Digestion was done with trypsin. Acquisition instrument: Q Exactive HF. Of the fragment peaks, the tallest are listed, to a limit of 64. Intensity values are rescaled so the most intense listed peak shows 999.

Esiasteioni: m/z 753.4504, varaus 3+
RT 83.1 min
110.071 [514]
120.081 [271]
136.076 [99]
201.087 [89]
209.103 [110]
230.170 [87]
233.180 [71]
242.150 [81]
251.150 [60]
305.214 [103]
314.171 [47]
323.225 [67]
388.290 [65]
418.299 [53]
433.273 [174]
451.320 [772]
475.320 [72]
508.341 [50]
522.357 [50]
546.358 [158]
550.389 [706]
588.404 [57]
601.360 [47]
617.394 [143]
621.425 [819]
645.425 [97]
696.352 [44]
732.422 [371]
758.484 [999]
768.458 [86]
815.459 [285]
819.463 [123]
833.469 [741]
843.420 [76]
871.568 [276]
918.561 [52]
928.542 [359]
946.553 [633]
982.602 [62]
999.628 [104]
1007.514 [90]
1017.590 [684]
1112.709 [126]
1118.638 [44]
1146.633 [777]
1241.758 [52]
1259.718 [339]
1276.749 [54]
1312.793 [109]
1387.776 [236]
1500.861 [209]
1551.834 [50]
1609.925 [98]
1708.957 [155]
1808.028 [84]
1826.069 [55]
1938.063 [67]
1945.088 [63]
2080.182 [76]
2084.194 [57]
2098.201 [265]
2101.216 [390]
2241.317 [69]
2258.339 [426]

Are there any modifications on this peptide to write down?
Yes, the peptide bears a TMTpro tag on the N-terminus and a TMTpro tag on K15.

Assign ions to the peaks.
mz,ion
758.484,y4
621.425,y3
1146.633,b8
451.320,y1
833.469,b5
550.389,y2
1017.590,b7
946.553,b6
110.071,imm. H
2258.339,parent
732.422,b4
928.542,b6-18
1259.718,b9
815.459,b5-18
871.568,y5
1387.776,b10
1500.861,b11
433.273,b1
546.358,b2
1708.957,b13
617.394,b3
1112.709,y7
819.463,b12^2+
209.103,internal HA
1312.793,y9
999.628,y6
305.214,cleaved tag
201.087,internal AE
1808.028,b14
242.150,internal LQ
982.602,y6-17
251.150,internal LH
1826.069,y14
918.561,a6
1241.758,y8
314.171,internal LAE
1118.638,a8

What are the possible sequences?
{"(tmtpro)-QLADTLAELQLHAVK(tmtpro)": 0.99}

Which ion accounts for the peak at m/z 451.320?
Assignment for m/z 451.320: y1, i.e. the last residue (K), charge 1+.

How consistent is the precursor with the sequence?
The calculated m/z comes out at 753.4503, for an error of +0.1 ppm.

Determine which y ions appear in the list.
y1, y2, y3, y4, y5, y6, y7, y8, y9 and y14.